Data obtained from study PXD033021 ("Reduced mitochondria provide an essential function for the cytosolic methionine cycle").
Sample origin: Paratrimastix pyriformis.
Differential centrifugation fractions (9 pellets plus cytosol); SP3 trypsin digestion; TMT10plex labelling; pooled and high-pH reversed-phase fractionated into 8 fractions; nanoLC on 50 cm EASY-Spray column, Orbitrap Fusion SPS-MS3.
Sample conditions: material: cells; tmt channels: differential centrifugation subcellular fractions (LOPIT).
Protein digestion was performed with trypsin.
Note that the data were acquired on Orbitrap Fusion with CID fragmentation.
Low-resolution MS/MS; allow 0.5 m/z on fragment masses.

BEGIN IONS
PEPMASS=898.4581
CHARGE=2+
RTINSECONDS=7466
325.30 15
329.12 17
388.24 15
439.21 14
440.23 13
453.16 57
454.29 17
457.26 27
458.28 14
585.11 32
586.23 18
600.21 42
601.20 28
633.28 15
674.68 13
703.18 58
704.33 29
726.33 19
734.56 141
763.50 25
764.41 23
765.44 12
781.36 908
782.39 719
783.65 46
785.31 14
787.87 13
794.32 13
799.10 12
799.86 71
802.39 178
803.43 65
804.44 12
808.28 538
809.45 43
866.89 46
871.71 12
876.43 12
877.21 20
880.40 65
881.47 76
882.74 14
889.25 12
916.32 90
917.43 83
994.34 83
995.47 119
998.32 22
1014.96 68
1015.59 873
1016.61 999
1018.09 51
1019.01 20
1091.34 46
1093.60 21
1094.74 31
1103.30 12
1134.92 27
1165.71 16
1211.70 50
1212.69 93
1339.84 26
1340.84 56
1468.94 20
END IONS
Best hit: [TMT6plex]-SADEAVNVPVQQFY (prob. 99%)
Formula: C78[13C]4H123N18[15N]O26; Precursor error: +1.4 ppm; Matched intensity: 40%; Backbone bonds with an ion: 7 of 13; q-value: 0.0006; Observed mass: 1794.902 Da; Peptide ends: one end was not made by the enzyme; Residues whose order the peaks leave open: S1-A5, P9-V10, F13-Y14
What each peak is:
mz,ion
329.12,y2
457.26,y3
585.11,y4
703.18,b5
704.33,b5 M+1
781.36,y6
802.39,b6
803.43,b6 M+1
880.40,y7
916.32,b7
994.34,y8
998.32,b8-NH3
1015.59,b8
1093.60,y9
1211.70,b10
1339.84,b11